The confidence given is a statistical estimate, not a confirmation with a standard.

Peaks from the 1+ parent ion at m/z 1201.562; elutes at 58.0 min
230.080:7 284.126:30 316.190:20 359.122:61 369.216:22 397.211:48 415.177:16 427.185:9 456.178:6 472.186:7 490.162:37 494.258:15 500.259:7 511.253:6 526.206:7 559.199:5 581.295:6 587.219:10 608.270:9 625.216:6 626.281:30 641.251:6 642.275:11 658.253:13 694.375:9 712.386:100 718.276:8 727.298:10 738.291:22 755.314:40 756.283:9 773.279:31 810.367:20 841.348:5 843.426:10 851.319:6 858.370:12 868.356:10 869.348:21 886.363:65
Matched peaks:
- b2, 230.080
- internal PAD, 284.126
- y3, 316.190
- b3, 359.122
- internal PADL, 397.211
- b4, 490.162
- internal PADLP, 494.258
- internal PADLPS, 581.295
- b5, 587.219
- b6, 658.253
- y7-H2O, 694.375
- y7, 712.386
- b7, 773.279
- y8, 843.426
- a8, 858.370
- b8-H2O, 868.356
- b8-NH3, 869.348
- b8, 886.363
Ranked matches:
#1 NDEMPADLPSL (99%)
Formula: C50H80N12O20S | Calculated monoisotopic mass: 1200.5333 Da | Matched intensity: 65% | Bond coverage: 7 of 10 | Residues whose order the peaks leave open: N1-D2, P9-L11

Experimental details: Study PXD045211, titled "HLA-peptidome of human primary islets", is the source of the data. Taxonomy: Homo sapiens. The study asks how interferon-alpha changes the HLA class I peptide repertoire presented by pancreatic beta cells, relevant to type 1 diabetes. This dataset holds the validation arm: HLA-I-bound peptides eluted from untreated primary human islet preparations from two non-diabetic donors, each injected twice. There was no protease digestion in this experiment. Analysis was carried out on timsTOF SCP.